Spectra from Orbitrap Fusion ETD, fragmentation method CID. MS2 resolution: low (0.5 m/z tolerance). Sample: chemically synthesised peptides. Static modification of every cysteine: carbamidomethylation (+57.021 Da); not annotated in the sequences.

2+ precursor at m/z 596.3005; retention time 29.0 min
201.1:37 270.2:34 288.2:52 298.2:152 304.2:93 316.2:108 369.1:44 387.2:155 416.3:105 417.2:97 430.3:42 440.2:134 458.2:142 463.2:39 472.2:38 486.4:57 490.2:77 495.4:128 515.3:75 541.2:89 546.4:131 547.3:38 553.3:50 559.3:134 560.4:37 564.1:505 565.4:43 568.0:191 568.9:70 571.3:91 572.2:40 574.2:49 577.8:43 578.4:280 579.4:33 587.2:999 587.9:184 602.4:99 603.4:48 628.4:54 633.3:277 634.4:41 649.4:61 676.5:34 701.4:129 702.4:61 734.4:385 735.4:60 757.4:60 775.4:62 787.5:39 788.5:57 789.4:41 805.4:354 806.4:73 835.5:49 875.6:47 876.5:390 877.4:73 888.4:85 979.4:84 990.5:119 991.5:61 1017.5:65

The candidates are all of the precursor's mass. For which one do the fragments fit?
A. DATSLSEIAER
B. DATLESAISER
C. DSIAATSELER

C fits best. Compare the matched b and y ions: 4 for A, 4 for B and 15 for C.

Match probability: 0.99
Annotated peaks:
m/z 304.2: y2
m/z 417.2: y3
m/z 546.4: y4
m/z 633.3: y5
m/z 734.4: y6
m/z 805.4: y7
m/z 876.5: y8
m/z 495.4: y9++
m/z 316.2: b3
m/z 387.2: b4
m/z 458.2: b5
m/z 559.3: b6
m/z 775.4: b8
m/z 888.4: b9
m/z 1017.5: b10
m/z 787.5: y7-H2O
m/z 298.2: b3-H2O
m/z 440.2: b5-H2O
m/z 541.2: b6-H2O
m/z 628.4: b7-H2O
m/z 757.4: b8-H2O
m/z 288.2: a3
m/z 587.2: p-H2O++
m/z 547.3: y4 isotope
m/z 560.4: b6 isotope
m/z 634.4: y5 isotope
m/z 735.4: y6 isotope
m/z 806.4: y7 isotope
m/z 877.4: y8 isotope